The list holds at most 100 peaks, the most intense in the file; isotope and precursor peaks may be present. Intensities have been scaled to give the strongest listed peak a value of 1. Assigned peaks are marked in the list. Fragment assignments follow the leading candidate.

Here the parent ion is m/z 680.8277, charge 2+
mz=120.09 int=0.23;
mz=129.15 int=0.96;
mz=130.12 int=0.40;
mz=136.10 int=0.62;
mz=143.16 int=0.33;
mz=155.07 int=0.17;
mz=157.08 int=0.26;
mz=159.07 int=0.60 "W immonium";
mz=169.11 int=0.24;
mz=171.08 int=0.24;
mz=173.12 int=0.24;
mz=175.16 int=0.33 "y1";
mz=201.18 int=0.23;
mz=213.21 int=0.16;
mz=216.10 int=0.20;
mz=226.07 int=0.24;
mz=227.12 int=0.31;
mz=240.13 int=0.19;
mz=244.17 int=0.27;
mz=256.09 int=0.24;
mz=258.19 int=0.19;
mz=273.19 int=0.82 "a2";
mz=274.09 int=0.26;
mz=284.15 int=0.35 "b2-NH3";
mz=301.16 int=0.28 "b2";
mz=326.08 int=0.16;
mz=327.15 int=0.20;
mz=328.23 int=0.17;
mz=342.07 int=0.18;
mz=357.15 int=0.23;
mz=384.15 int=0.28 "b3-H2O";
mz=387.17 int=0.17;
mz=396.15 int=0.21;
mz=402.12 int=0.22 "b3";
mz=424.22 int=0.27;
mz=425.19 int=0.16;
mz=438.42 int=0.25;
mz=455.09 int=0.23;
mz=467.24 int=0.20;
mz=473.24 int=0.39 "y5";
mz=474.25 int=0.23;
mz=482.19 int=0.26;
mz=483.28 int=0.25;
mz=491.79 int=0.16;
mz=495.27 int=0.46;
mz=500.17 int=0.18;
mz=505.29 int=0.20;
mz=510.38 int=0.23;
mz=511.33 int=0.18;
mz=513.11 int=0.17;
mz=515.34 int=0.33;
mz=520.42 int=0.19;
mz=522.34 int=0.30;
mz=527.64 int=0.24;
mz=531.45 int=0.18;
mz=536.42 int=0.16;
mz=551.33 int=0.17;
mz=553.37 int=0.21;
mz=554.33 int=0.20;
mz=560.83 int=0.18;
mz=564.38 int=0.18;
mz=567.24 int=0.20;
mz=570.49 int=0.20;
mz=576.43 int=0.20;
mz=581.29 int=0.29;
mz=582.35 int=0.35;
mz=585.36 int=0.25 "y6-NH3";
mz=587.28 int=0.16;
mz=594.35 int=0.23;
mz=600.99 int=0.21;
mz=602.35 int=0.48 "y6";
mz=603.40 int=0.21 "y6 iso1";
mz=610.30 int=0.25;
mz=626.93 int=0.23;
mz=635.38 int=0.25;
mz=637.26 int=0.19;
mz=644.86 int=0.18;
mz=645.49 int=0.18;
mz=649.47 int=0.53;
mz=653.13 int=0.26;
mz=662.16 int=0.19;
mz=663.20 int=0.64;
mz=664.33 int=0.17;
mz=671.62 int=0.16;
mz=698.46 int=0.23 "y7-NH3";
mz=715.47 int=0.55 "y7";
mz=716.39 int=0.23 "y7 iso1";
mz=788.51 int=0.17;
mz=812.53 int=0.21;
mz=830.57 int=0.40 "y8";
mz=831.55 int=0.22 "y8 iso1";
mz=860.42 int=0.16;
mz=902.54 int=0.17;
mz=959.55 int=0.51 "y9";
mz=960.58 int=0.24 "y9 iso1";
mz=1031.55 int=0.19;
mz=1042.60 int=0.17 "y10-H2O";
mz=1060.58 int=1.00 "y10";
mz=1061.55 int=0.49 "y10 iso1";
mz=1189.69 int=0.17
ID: NWTEDIEGGIAR (99%)
Molecular formula: C58H89N17O21
Calculated mass: 1359.6419 Da
Precursor error: -0.8 ppm
Share of listed intensity explained: 30%
Bond coverage: 7 of 11
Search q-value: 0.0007

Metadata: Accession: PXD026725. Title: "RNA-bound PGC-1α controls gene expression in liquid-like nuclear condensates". The sample comes from Mus musculus. The study asks how the C-terminal domain of the transcriptional coactivator PGC-1α binds RNA and assembles protein complexes in muscle cells. Recombinant His-tagged PGC-1α CTD was used to pull down interacting proteins from C2C12 myotube nuclear extracts, with or without RNase treatment, against no-bait controls; TMT proteomics was also performed. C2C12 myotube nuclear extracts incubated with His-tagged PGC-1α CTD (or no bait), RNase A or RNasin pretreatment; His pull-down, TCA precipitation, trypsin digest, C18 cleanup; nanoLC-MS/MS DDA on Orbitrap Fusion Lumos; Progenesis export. Digestion of the proteins employed trypsin. The fragment scans are low resolution (about ±0.5 m/z).